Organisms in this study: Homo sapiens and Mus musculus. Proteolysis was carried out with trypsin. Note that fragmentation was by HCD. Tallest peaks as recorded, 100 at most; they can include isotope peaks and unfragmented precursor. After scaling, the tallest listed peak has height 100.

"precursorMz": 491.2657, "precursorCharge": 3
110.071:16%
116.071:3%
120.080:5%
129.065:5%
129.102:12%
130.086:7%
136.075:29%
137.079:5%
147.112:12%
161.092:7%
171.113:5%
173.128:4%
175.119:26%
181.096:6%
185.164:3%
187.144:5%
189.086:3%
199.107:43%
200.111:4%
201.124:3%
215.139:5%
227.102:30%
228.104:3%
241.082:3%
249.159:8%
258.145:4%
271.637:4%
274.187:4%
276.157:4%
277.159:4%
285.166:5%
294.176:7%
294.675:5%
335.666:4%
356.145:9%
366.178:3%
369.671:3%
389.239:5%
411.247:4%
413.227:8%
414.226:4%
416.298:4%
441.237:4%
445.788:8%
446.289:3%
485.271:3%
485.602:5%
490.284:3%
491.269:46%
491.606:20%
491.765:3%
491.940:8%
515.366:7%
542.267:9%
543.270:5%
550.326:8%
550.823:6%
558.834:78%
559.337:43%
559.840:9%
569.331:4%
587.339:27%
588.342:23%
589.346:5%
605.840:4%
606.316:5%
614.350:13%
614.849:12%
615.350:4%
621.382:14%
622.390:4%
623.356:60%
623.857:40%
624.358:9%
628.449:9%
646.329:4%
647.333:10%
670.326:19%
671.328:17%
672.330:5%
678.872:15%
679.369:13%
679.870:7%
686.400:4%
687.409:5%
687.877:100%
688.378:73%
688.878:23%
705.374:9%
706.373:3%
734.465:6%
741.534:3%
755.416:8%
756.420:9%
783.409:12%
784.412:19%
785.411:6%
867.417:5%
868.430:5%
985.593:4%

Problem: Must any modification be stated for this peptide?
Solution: No modification to report.

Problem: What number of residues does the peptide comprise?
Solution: Number of residues: 12.

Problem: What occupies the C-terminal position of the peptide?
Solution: Arginine (R)

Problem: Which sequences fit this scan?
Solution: PEEPERLPLHVR, 0.90

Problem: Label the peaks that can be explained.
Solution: 110.071 = Imm-H; 175.119 = y1; 199.107 = a2; 200.111 = a2+i; 227.102 = b2; 228.104 = b2+i; 274.187 = y2; 356.145 = b3; 369.671 = b6²⁺; 411.247 = y3; 445.788 = y7²⁺; 446.289 = y7²⁺+i; 485.271 = precursor-H2O³⁺; 485.602 = precursor-H2O³⁺+i; 491.269 = precursor³⁺; 491.606 = precursor³⁺+i; 491.940 = precursor³⁺+2i; 550.326 = y9-NH3²⁺; 550.823 = y9-NH3²⁺+i; 558.834 = y9²⁺; 559.337 = y9²⁺+i; 559.840 = y9²⁺+2i; 614.350 = y10-H2O²⁺; 614.849 = y10-H2O²⁺+i; 615.350 = y10-H2O²⁺+2i; 621.382 = y5; 622.390 = y5+i; 623.356 = y10²⁺; 623.857 = y10²⁺+i; 624.358 = y10²⁺+2i; 678.872 = y11-H2O²⁺; 679.369 = y11-H2O²⁺+i; 679.870 = y11-H2O²⁺+2i; 687.877 = y11²⁺; 688.378 = y11²⁺+i; 688.878 = y11²⁺+2i; 734.465 = y6

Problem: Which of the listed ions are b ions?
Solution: b2, b3 and b6.

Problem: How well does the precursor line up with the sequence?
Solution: From the calculated m/z, 491.2720, an error of -12.9 ppm follows.

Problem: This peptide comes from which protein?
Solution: SH3 and multiple ankyrin repeat domains protein 1 (SHANK1, Q9Y566, Homo sapiens), residues 1482 to 1493 (other genes whose proteins hold it: 1).